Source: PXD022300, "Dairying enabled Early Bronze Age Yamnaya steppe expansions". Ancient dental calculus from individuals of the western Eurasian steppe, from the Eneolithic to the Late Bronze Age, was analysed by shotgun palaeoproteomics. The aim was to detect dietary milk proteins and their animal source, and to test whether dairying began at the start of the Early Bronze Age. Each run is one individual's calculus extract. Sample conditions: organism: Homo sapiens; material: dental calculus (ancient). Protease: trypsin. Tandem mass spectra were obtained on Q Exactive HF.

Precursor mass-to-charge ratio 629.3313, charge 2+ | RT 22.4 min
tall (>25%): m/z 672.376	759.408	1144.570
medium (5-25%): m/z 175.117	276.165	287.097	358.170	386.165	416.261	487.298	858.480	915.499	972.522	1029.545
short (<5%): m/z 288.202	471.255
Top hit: IDGGGVSGQAGALR - firm, 99%
Mods: none; Elemental formula: C51H88N18O19; Precursor error: +0.6 ppm; Backbone bonds with an ion: 11 of 13; Neutral mass: 1256.648 Da; Residues whose order the peaks leave open: G8-Q9, G11-A12
Labelled peaks: {"759.41": "y8", "672.38": "y7", "1144.57": "y13", "175.12": "y1", "487.30": "y5", "1029.55": "y12", "416.26": "y4", "858.48": "y9", "972.52": "y11", "287.10": "internal DGGG", "915.50": "y10", "288.20": "y2"}